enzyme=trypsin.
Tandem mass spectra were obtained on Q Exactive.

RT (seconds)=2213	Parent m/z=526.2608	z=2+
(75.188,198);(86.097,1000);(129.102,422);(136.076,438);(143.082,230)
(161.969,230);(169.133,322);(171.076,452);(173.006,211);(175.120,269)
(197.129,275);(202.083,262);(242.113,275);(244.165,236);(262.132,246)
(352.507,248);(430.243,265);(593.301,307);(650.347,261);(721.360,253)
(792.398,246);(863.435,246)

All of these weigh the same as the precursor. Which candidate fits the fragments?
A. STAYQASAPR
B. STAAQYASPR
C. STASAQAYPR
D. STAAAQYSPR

Choice B (STAAQYASPR). Matched b and y ions stand at 4 for A, 6 for B, 3 for C and 4 for D.

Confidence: 0.99
Labelled peaks: y1 = 175.120 | y4 = 430.243 | y5 = 593.301 | y6 = 721.360 | y7 = 792.398 | y8 = 863.435 | b2-H2O = 171.076 | b3-H2O = 242.113 | imm(Y) = 136.076